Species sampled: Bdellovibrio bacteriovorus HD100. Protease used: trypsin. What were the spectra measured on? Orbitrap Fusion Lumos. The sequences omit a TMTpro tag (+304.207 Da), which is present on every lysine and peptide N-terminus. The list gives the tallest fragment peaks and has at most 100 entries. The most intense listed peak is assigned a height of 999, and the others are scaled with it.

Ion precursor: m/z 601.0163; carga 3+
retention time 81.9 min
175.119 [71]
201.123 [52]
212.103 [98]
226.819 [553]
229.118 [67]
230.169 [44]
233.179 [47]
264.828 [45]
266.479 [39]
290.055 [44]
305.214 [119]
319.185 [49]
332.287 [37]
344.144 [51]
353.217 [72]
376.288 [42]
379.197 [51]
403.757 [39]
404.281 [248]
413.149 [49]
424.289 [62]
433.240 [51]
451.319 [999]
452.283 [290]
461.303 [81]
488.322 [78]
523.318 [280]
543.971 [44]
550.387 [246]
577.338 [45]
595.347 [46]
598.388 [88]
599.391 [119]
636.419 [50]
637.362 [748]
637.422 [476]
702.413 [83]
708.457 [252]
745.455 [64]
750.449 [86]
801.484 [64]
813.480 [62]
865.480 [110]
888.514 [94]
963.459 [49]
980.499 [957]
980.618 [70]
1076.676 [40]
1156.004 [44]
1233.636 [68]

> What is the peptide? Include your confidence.
FANLDDLASVK (very high, 99%)

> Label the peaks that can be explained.
201.123 int. LD-CO; 229.118 int. LD; 305.214 intact tag; 344.144 int. LDD; 424.289 a1; 451.319 y1; 452.283 b1; 523.318 b2; 550.387 y2; 637.362 b3; 637.422 y3; 708.457 y4; 750.449 b4; 865.480 b5; 980.499 b6; 1233.636 b9-H2O